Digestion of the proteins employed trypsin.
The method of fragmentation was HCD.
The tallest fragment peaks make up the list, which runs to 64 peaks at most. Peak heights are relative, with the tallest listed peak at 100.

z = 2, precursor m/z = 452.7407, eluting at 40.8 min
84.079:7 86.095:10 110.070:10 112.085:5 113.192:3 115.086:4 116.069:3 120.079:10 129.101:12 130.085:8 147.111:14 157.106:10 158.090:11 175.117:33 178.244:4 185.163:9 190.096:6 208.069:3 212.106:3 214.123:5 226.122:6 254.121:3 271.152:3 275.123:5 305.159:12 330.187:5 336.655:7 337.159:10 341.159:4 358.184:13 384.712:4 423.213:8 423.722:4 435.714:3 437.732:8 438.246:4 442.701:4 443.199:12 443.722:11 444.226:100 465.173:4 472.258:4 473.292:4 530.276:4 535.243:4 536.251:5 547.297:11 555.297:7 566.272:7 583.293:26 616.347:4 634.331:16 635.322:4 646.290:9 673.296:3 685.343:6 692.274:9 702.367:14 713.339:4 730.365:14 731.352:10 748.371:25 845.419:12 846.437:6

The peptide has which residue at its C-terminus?
Residue: arginine (R).

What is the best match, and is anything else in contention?
RNSPQFR - 0.99

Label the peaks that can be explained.
112.085 (imm R-NH3), 120.079 (imm F), 157.106 (y1-H2O+), 158.090 (y1-NH3+), 175.117 (y1+), 254.121 (b2-NH3+), 271.152 (b2+), 305.159 (y2-NH3+), 330.187 (a3+), 341.159 (b3-NH3+), 358.184 (b3+), 444.226 (p-NH3++), 530.276 (y4-NH3+), 547.297 (y4+), 555.297 (a5+), 566.272 (b5-NH3+), 583.293 (b5+), 634.331 (y5+), 702.367 (a6+), 713.339 (b6-NH3+), 730.365 (b6+), 731.352 (y6-NH3+), 748.371 (y6+)

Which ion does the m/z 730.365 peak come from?
The signal at m/z 730.365 is annotated b6+: the first 6 residues (RNSPQF), charge 1+.

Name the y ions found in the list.
y1, y4, y5 and y6.

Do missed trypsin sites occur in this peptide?
1 in total, after R1.